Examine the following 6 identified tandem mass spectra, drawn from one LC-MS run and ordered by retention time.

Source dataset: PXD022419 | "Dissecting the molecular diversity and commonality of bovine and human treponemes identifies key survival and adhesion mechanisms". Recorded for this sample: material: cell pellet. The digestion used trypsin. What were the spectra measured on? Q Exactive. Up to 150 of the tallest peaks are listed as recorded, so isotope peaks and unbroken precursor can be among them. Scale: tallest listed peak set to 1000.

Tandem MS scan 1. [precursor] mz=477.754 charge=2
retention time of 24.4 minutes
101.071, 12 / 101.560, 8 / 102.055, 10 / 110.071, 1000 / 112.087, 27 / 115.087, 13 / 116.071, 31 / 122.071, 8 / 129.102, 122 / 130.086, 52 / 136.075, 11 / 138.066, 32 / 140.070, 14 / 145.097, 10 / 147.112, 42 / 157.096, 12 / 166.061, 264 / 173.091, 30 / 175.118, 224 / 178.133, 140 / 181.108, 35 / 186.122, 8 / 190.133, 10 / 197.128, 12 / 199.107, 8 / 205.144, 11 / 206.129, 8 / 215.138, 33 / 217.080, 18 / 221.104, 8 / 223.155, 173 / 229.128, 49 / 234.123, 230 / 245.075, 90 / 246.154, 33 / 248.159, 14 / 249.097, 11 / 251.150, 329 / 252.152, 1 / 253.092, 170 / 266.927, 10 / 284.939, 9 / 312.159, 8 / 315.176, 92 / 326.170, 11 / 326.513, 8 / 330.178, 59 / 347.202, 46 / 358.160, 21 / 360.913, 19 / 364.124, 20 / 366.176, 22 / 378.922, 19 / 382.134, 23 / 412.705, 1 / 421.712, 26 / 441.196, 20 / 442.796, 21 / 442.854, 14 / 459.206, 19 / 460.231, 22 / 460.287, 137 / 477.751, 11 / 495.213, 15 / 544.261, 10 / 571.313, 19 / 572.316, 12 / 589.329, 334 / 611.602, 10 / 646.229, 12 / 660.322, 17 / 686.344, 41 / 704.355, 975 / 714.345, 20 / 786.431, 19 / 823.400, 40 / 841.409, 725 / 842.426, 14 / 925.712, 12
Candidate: LHDELTAR, probability 99%
PTMs: none; Chemical formula: C40H67N13O14; Intensity explained: 76%; Backbone bonds with an ion: 7 of 7; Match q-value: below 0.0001; Precursor neutral mass: 953.493 Da; Residues whose order the peaks leave open: none
Marked peaks:
| m/z | ion |
|---|---|
| 102.055 | immonium E |
| 110.071 | immonium H |
| 112.087 | immonium R-17 |
| 145.097 | int TA-28 |
| 173.091 | int TA |
| 175.118 | y1 |
| 197.128 | int LT-18 |
| 215.138 | int LT |
| 217.080 | int DE-28 |
| 223.155 | a2 |
| 229.128 | y2-17 |
| 245.075 | int DE |
| 246.154 | y2 |
| 251.150 | b2 |
| 252.152 | b2 isotope |
| 253.092 | int HD |
| 330.178 | y3-17 |
| 347.202 | y3 |
| 358.160 | int DEL |
| 364.124 | int HDE-18 |
| 366.176 | b3 |
| 382.134 | int HDE |
| 459.206 | int DELT |
| 460.287 | y4 |
| 477.751 | parent(2+) |
| 495.213 | b4 |
| 571.313 | y5-18 |
| 572.316 | y5-18 isotope |
| 589.329 | y5 |
| 686.344 | y6-18 |
| 704.355 | y6 |
| 823.400 | y7-18 |
| 841.409 | y7 |

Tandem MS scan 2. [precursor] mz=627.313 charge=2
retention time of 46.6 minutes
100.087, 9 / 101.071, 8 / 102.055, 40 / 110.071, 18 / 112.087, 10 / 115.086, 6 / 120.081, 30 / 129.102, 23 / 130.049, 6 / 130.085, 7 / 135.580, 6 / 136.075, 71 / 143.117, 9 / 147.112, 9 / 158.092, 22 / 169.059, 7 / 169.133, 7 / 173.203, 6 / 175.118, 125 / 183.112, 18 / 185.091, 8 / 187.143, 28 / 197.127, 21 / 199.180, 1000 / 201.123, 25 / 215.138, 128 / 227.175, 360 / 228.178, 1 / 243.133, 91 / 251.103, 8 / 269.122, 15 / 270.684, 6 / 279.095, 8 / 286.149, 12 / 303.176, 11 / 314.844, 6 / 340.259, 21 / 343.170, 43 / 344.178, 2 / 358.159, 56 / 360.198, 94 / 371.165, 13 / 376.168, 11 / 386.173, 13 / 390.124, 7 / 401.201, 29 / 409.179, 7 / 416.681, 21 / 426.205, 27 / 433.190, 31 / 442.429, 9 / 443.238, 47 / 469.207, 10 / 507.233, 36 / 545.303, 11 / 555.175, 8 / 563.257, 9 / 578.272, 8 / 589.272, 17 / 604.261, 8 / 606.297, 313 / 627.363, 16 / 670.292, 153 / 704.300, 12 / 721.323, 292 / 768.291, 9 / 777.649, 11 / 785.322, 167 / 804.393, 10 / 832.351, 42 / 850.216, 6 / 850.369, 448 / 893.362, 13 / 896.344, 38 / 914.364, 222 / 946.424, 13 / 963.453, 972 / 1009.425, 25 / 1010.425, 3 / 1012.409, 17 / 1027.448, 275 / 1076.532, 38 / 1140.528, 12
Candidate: LILEDYM[Oxidation]GQR, probability 99%
PTMs: oxidation on M7; Chemical formula: C54H88N14O18S; Intensity explained: 88%; Backbone bonds with an ion: 9 of 9; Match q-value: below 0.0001; Precursor neutral mass: 1252.611 Da; Residues whose order the peaks leave open: none
Marked peaks:
| m/z | ion |
|---|---|
| 101.071 | immonium Q |
| 102.055 | immonium E |
| 112.087 | immonium R-17 |
| 136.075 | immonium Y |
| 158.092 | y1-17 |
| 175.118 | y1 |
| 199.180 | a2 |
| 215.138 | int LE-28 |
| 227.175 | b2 |
| 228.178 | b2 isotope |
| 243.133 | int LE |
| 251.103 | int DY-28 |
| 279.095 | int DY |
| 286.149 | y2-17 |
| 303.176 | y2 |
| 340.259 | b3 |
| 343.170 | y3-17 |
| 358.159 | int LED |
| 360.198 | y3 |
| 443.238 | y4-64 |
| 507.233 | y4 |
| 555.175 | int EDYM[Oxidation] |
| 606.297 | y5-64 |
| 670.292 | y5 |
| 721.323 | y6-64 |
| 768.291 | y6-17 |
| 785.322 | y6 |
| 850.369 | y7-64 |
| 914.364 | y7 |
| 963.453 | y8-64 |
| 1027.448 | y8 |
| 1076.532 | y9-64 |
| 1140.528 | y9 |

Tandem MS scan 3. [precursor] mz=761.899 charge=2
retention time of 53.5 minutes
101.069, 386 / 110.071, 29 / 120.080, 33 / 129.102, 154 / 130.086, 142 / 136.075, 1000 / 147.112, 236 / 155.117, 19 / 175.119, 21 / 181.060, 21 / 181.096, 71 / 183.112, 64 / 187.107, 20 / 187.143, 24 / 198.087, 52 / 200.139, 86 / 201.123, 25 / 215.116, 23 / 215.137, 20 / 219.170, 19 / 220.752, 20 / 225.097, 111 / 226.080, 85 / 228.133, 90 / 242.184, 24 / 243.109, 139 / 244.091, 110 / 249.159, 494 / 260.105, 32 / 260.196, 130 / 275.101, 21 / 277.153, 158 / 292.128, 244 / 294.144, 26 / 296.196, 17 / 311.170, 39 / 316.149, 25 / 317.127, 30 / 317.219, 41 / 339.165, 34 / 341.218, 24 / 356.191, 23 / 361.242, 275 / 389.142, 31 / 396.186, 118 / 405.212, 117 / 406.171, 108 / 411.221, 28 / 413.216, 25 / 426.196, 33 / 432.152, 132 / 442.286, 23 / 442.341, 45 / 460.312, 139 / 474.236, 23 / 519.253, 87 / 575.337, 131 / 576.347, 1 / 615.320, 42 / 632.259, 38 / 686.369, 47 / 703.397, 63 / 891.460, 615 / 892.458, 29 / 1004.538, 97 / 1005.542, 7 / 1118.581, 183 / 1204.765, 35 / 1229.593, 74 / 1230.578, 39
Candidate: IYQNIGMQDVTLK, probability 99%
PTMs: none; Chemical formula: C67H111N17O21S; Intensity explained: 82%; Backbone bonds with an ion: 10 of 12; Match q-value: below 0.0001; Precursor neutral mass: 1521.783 Da; Residues whose order the peaks leave open: I1-Y2, G6-M7
Marked peaks:
| m/z | ion |
|---|---|
| 101.069 | immonium Q |
| 129.102 | y1-18 |
| 130.086 | y1-17 |
| 136.075 | immonium Y |
| 147.112 | y1 |
| 183.112 | int VT-18 |
| 187.143 | int TL-28 |
| 200.139 | int NI-28 |
| 201.123 | int VT |
| 215.137 | int TL |
| 228.133 | int NI |
| 242.184 | y2-18 |
| 243.109 | int QN |
| 244.091 | int QD |
| 249.159 | a2 |
| 260.105 | int MQ |
| 260.196 | y2 |
| 277.153 | b2 |
| 292.128 | int YQ |
| 316.149 | int DVT |
| 317.127 | int GMQ |
| 356.191 | int QNI |
| 361.242 | y3 |
| 405.212 | b3 |
| 406.171 | int YQN |
| 413.216 | int QNIG |
| 432.152 | int GMQD |
| 460.312 | y4 |
| 519.253 | b4 |
| 575.337 | y5 |
| 686.369 | y6-17 |
| 703.397 | y6 |
| 891.460 | y8 |
| 892.458 | y8 isotope |
| 1004.538 | y9 |
| 1005.542 | y9 isotope |
| 1118.581 | y10 |

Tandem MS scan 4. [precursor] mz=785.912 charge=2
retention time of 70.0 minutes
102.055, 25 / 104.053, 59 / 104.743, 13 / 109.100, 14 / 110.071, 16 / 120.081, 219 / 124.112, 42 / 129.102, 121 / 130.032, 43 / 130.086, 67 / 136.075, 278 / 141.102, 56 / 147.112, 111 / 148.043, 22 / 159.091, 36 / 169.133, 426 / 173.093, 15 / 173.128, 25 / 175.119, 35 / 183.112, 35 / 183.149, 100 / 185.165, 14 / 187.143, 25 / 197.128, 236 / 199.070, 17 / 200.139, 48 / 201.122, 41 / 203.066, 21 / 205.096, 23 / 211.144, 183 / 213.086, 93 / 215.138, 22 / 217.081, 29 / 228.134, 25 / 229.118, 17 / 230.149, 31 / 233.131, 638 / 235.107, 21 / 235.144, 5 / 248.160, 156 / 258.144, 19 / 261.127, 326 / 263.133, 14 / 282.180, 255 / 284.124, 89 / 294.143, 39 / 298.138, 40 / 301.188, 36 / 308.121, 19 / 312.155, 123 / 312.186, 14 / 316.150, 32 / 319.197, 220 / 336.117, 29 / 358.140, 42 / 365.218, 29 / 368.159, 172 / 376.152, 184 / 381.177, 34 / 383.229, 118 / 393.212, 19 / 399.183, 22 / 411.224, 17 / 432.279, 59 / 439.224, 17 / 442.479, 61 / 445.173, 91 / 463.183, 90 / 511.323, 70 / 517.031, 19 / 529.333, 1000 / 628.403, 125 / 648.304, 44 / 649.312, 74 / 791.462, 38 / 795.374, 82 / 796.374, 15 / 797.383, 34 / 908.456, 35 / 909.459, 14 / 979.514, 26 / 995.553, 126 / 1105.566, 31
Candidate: M[Oxidation]LDSLGFYVPLATK, probability 99%
PTMs: oxidation on M1; Chemical formula: C73H115N15O21S; Intensity explained: 76%; Backbone bonds with an ion: 11 of 13; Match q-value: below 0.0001; Precursor neutral mass: 1569.809 Da; Residues whose order the peaks leave open: M1-L2, G6-F7
Marked peaks:
| m/z | ion |
|---|---|
| 104.053 | immonium M |
| 120.081 | immonium F |
| 129.102 | y1-18 |
| 130.086 | y1-17 |
| 136.075 | immonium Y |
| 147.112 | y1 |
| 173.093 | int AT |
| 173.128 | int SL-28 |
| 183.112 | int SL-18 |
| 183.149 | int PL-28 |
| 197.128 | b2-64 |
| 201.122 | int SL |
| 203.066 | int DS |
| 205.096 | int GF |
| 211.144 | int PL |
| 229.118 | int LD |
| 230.149 | y2-18 |
| 233.131 | a2 |
| 248.160 | y2 |
| 258.144 | int SLG |
| 261.127 | b2 |
| 282.180 | int PLA |
| 298.138 | int LDS-18 |
| 301.188 | y3-18 |
| 312.155 | b3-64 |
| 316.150 | int LDS |
| 319.197 | y3 |
| 358.140 | b3-18 |
| 368.159 | int GFY |
| 376.152 | b3 |
| 383.229 | int PLAT |
| 399.183 | b4-64 |
| 432.279 | y4 |
| 445.173 | b4-18 |
| 463.183 | b4 |
| 511.323 | y5-18 |
| 529.333 | y5 |
| 628.403 | y6 |
| 791.462 | y7 |
| 995.553 | y9 |

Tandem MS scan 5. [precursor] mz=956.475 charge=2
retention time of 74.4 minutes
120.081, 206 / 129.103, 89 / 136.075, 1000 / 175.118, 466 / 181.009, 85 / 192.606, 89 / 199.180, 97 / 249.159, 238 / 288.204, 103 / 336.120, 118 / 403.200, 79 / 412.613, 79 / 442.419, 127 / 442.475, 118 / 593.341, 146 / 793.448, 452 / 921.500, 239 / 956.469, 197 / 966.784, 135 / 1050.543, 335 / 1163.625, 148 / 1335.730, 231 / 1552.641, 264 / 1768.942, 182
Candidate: IYGDEGNLEQSLAAYLR, probability 90%
PTMs: none; Chemical formula: C84H130N22O29; Intensity explained: 64%; Backbone bonds with an ion: 7 of 16; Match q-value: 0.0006; Precursor neutral mass: 1910.935 Da; Residues whose order the peaks leave open: I1-N7, S11-L12, A13-Y15
Marked peaks:
| m/z | ion |
|---|---|
| 136.075 | immonium Y |
| 175.118 | y1 |
| 249.159 | a2 |
| 288.204 | y2 |
| 593.341 | y5 |
| 793.448 | y7 |
| 921.500 | y8 |
| 956.469 | parent(2+) |
| 1050.543 | y9 |
| 1163.625 | y10 |

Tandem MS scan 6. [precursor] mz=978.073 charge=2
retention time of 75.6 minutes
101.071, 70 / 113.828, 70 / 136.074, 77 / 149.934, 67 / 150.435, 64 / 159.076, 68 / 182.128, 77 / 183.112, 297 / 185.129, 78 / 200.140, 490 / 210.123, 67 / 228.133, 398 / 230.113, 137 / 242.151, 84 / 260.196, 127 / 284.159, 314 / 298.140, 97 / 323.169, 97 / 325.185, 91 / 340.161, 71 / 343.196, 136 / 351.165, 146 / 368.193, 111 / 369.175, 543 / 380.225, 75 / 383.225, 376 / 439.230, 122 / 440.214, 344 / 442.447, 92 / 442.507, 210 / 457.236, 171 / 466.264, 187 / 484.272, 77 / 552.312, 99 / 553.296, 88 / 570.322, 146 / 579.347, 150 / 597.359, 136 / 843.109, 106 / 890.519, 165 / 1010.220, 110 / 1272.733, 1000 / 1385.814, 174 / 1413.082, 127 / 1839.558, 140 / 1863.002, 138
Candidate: QVSAAILPSVVTLSVTEIK, probability 90%
PTMs: none; Chemical formula: C88H155N21O28; Intensity explained: 71%; Backbone bonds with an ion: 6 of 18; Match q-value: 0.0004; Precursor neutral mass: 1954.131 Da; Residues whose order the peaks leave open: Q1-V2, S3-A5, P8-V11, T12-E17, I18-K19
Marked peaks:
| m/z | ion |
|---|---|
| 101.071 | a1 |
| 159.076 | int SA |
| 185.129 | int AI |
| 200.140 | a2 |
| 210.123 | b2-18 |
| 228.133 | b2 |
| 230.113 | int SAA |
| 260.196 | y2 |
| 284.159 | int PSV |
| 298.140 | b3-17 |
| 343.196 | int SAAI |
| 368.193 | b4-18 |
| 369.175 | b4-17 |
| 383.225 | int PSVV |
| 439.230 | b5-18 |
| 440.214 | b5-17 |
| 457.236 | b5 |
| 484.272 | int PSVVT |
| 552.312 | b6-18 |
| 553.296 | b6-17 |
| 570.322 | b6 |
| 579.347 | y11-18(2+) |
| 597.359 | int PSVVTL |
| 890.519 | y8 |
| 1272.733 | y12 |
| 1385.814 | y13 |